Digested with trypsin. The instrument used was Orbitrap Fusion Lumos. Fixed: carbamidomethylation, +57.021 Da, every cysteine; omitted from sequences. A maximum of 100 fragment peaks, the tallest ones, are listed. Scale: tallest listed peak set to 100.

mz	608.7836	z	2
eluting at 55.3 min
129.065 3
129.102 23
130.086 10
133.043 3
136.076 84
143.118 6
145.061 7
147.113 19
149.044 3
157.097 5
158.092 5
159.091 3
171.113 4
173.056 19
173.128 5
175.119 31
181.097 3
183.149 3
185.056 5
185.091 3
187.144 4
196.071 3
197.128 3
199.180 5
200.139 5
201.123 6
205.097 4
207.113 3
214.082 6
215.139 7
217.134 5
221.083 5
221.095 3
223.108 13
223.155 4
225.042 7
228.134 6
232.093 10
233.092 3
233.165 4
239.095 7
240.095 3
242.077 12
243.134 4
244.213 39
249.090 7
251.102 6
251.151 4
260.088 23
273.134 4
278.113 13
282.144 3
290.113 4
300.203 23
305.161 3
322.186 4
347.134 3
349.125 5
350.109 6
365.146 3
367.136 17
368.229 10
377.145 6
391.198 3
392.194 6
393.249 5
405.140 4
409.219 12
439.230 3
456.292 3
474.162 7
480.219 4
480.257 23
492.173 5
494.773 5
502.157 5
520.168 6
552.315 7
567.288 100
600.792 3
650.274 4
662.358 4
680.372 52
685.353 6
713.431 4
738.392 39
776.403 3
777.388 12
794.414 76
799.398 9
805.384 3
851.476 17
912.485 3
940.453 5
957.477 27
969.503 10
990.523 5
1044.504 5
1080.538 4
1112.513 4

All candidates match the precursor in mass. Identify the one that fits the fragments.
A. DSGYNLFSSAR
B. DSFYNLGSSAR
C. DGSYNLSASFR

Best fit: C

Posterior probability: 99%
Annotation: 175.119 [y1], 322.186 [y2], 409.219 [y3], 480.257 [y4], 567.288 [y5], 680.372 [y6], 794.414 [y7], 957.477 [y8], 1044.504 [y9], 173.056 [b2], 260.088 [b3], 650.274 [b6], 158.092 [y1-NH3], 305.161 [y2-NH3], 392.194 [y3-NH3], 662.358 [y6-H2O], 776.403 [y7-H2O], 777.388 [y7-NH3], 940.453 [y8-NH3], 242.077 [b3-H2O], 405.140 [b4-H2O], 520.168 [b5-NH3], 145.061 [a2], 232.093 [a3], 173.128 [internal LS-CO], 200.139 [internal NL-CO], 201.123 [internal LS], 223.108 [internal SY-CO], 228.134 [internal NL], 233.092 [internal SY-H2O], 251.102 [internal SY], 278.113 [internal YN], 347.134 [internal SYN-H2O], 365.146 [internal SYN], 391.198 [internal YNL], 136.076 [Y immonium]
Probable co-eluting peptide: M(ox)TGINYEFVK (2+, m/z 609.30): 147.113 [y1], 249.090 [b2], 393.249 [y3], 685.353 [y5], 799.398 [y6], 912.485 [y7], 969.503 [y8]